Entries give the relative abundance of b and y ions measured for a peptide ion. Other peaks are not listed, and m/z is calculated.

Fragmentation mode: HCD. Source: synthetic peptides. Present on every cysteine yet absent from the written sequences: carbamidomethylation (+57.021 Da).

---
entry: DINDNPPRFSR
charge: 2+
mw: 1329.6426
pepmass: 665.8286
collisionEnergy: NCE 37
moz: [175.119,229.118,262.151,331.690,343.161,380.217,409.219,437.238,458.188,494.752,551.773,572.231,608.315,662.373,759.426,873.469,922.438,1069.506,1102.539,1156.538]
ab: [16,12,3,2,5,39,7,100,5,4,7,2,29,4,6,2,1,1,1,2]
assignment: ["y1","b2","y2","y5(2+)","b3","y6(2+)","y3","y7(2+)","b4","y8(2+)","y9(2+)","b5","y10(2+)","y5","y6","y7","b8","b9","y9","b10"]

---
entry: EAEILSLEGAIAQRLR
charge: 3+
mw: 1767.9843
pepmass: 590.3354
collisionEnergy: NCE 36
moz: [175.119,201.087,288.203,330.130,414.264,442.775,443.214,507.296,563.838,607.354,643.400,663.896,720.438,756.484,784.960,820.478,884.542,1013.585]
ab: [14,12,3,14,1,23,2,14,23,99,4,100,29,3,21,4,6,4]
assignment: ["y1","b2","y2","b3","y7(2+)","y8(2+)","b4","y9(2+)","y10(2+)","y11(2+)","y5","y12(2+)","y13(2+)","y6","y14(2+)","y15(2+)","y8","y9"]

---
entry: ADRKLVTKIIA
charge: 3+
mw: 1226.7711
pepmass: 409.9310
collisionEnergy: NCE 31
moz: [187.071,203.139,236.137,292.679,316.223,322.721,342.214,343.172,392.737,443.310,444.318,456.785,471.267,513.327,521.361,545.366,569.869,578.874,584.352,644.434,683.420,784.468,912.562,1025.647]
ab: [5,19,4,46,2,1,21,7,5,5,7,81,42,100,2,23,11,5,21,7,13,10,8,1]
assignment: ["b2","y2","b4(2+)","b5(2+)","y3","y6(2+)","b6(2+)","b3","b7(2+)","y8(2+)","y4","b8(2+)","b4","b9(2+)","y9(2+)","y5","b10(2+)","y10(2+)","b5","y6","b6","b7","b8","b9"]

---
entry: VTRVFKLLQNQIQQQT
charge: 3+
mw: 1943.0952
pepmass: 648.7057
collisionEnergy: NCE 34
moz: [120.066,201.123,248.124,357.224,376.183,422.774,456.293,479.316,543.345,600.367,603.361,664.396,720.938,731.456,784.967,844.540,848.996,957.624,1085.683,1199.726,1327.784]
ab: [75,24,27,37,12,20,22,10,30,51,77,100,50,67,35,44,9,38,34,17,14]
assignment: ["y1","b2","y2","b3","y3","b7(2+)","b4","b8(2+)","b9(2+)","b10(2+)","b5","b11(2+)","b12(2+)","b6","b13(2+)","b7","b14(2+)","b8","b9","b10","b11"]

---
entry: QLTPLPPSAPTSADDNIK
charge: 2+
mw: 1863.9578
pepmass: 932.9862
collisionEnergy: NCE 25
moz: [242.150,343.198,440.250,489.267,553.334,604.294,650.387,656.823,713.365,761.891,812.415,905.509,960.463,1031.500,1118.532,1215.585,1312.638,1425.722,1522.775,1623.822]
ab: [15,19,1,2,17,1,2,100,2,30,23,3,12,3,3,10,83,2,27,3]
assignment: ["b2","b3","b4","y4","b5","y5","b6","y13(2+)","y14(2+)","y15(2+)","y16(2+)","b9","y9","y10","y11","y12","y13","y14","y15","y16"]

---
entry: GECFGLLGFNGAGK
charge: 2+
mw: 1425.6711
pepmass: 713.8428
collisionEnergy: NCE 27
moz: [147.113,187.071,204.134,275.171,332.193,347.102,446.236,494.170,551.192,593.304,620.811,650.326,664.276,763.410,777.360,834.381,876.494,933.515,981.450,1080.584,1223.551,1240.614]
ab: [2,10,11,4,11,44,15,3,6,13,11,100,14,71,8,2,16,73,1,39,1,7]
assignment: ["y1","b2","y2","y3","y4","b3","y5","b4","b5","y6","y12(2+)","y7","b6","y8","b7","b8","y9","y10","b9","y11","b12","y12"]

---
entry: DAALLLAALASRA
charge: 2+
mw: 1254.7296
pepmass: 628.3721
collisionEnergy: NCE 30
moz: [187.071,246.156,258.108,333.188,371.193,404.225,484.277,517.309,588.346,597.361,659.383,668.398,739.435,772.468,852.519,885.552,998.636]
ab: [29,7,100,20,75,35,51,27,59,11,93,10,16,98,4,66,11]
assignment: ["b2","y2","b3","y3","b4","y4","b5","y5","y6","b6","y7","b7","b8","y8","b9","y9","y10"]

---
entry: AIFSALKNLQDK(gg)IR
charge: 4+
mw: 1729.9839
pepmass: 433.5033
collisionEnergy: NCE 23
moz: [175.119,185.128,288.203,323.188,332.197,387.217,438.261,467.272,516.295,530.341,553.990,564.828,621.370,645.368,656.888,700.404,773.426,773.939,845.488,1000.553]
ab: [4,22,7,3,2,1,3,7,100,6,5,13,18,19,65,61,5,4,2,2]
assignment: ["y1","b2","y2","y4(2+)","b3","y5(2+)","y10(3+)","y11(3+)","y12(3+)","y3","y13(3+)","y8(2+)","y9(2+)","y4","y10(2+)","y11(2+)","y5","y12(2+)","b8","y7"]

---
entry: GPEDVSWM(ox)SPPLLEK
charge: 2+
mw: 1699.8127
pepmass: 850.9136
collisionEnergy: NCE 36
moz: [147.113,155.081,276.155,284.124,389.239,399.151,498.219,599.376,696.429,783.461,930.496,1116.576,1203.608]
ab: [13,31,15,22,14,42,10,16,100,33,9,4,22]
assignment: ["y1","b2","y2","b3","y3","b4","b5","y5","y6","y7","y8","y9","y10"]

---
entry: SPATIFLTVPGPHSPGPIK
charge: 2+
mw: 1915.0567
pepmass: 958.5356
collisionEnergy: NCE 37
moz: [185.092,256.129,357.177,414.271,470.261,493.775,511.324,598.356,832.468,889.489,986.542,1085.610,1186.658,1299.742,1446.810,1559.894,1660.942]
ab: [11,12,30,9,8,9,60,21,10,7,100,9,12,11,21,7,8]
assignment: ["b2","b3","b4","y4","b5","y10(2+)","y5","y6","y8","y9","y10","y11","y12","y13","y14","y15","y16"]

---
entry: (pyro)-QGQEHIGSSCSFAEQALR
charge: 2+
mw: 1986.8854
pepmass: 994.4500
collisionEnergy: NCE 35
moz: [169.061,175.119,288.203,297.119,359.240,426.162,487.299,563.221,616.341,676.305,687.378,733.326,781.873,820.358,834.447,921.479,1067.421,1081.510,1154.453,1168.542,1255.574,1312.595,1372.559,1425.679,1501.601,1562.738]
ab: [1,19,4,17,6,4,15,100,4,17,7,8,8,3,5,7,1,9,1,15,13,89,2,32,1,4]
assignment: ["b2","y1","y2","b3","y3","b4","y4","b5","y5","b6","y6","b7","y14(2+)","b8","y7","y8","b10","y9","b11","y10","y11","y12","b13","y13","b14","y14"]

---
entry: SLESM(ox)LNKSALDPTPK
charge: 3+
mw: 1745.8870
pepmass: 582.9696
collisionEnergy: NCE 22
moz: [147.113,201.123,244.166,330.166,414.727,442.266,460.231,503.747,535.796,539.266,557.293,592.338,595.808,653.321,665.855,670.377,677.317,709.371,741.414,773.893,828.446,830.435,919.455]
ab: [4,37,4,6,2,16,12,3,6,5,11,6,3,6,3,17,7,19,9,100,27,4,5]
assignment: ["y1","b2","y2","b3","y8(2+)","y4","b8(2+)","b9(2+)","y10(2+)","b10(2+)","y5","y11(2+)","b11(2+)","b12(2+)","y12(2+)","y6","b6","y13(2+)","y7","y14(2+)","y8","y15(2+)","b8"]